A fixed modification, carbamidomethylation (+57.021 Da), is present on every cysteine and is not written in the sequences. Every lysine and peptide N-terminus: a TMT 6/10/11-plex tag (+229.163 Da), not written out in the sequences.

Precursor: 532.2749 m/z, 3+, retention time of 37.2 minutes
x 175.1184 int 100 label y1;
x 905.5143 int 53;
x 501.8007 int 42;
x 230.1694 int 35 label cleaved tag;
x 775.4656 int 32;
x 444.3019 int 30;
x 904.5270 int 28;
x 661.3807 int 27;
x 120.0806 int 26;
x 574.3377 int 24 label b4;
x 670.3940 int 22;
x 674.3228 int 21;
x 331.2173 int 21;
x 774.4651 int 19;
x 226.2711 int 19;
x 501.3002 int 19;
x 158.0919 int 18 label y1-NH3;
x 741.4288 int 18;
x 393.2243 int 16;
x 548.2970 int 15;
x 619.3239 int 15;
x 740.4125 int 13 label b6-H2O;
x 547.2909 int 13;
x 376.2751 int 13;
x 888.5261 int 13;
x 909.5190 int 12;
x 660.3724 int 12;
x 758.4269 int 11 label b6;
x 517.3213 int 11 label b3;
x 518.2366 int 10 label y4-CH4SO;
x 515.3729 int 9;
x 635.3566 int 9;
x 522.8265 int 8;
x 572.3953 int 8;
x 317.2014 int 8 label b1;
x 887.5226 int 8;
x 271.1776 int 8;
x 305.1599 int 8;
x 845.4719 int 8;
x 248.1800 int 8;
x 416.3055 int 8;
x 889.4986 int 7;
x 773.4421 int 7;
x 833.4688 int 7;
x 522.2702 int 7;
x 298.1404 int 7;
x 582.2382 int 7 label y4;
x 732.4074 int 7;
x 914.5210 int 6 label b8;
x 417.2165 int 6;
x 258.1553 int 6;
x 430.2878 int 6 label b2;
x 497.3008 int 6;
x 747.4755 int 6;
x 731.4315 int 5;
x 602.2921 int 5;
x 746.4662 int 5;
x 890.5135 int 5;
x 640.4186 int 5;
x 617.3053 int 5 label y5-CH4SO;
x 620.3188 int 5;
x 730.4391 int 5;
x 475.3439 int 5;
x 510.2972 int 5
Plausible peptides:
1. SISGPSVGVM[+15.9949]EMR (60%)
2. SISGPSVGVMEM[+15.9949]R (40%)
Positional isomers that this scan does not fully resolve.
Organism: Homo sapiens

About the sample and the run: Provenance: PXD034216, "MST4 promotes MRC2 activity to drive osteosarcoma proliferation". This sample is of Homo sapiens origin. Experimental condition: strain: SaOS-2; material: osteosarcoma cells; tmt mix: MST4 overexpression and empty vector control, three replicates each. Proteins were proteolysed with trypsin. Setup: Orbitrap Fusion, HCD.